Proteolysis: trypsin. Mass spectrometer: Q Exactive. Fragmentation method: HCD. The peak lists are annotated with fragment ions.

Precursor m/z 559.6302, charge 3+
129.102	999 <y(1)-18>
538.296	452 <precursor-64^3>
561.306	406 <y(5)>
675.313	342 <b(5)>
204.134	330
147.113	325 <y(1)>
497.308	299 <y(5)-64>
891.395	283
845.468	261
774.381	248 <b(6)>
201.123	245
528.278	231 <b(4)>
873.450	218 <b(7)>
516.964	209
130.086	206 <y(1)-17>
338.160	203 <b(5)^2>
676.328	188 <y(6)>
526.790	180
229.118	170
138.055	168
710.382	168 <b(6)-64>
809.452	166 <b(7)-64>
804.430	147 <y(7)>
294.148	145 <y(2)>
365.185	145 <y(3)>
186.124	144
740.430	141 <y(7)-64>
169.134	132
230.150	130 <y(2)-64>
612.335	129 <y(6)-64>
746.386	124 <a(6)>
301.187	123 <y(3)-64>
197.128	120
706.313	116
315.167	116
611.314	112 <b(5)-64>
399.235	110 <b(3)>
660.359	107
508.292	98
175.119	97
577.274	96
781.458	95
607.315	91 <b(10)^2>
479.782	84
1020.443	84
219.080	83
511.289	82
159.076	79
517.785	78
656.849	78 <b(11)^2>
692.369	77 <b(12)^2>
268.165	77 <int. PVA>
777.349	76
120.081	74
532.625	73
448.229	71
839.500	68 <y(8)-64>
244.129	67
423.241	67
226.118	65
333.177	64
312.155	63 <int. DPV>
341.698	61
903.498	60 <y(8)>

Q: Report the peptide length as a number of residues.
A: The peptide has 14 residues.

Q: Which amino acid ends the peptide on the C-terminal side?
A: Lysine, symbol K.

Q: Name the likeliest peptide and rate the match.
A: RIEEM[Oxidation]VVKDPVAM[Oxidation]K 0.99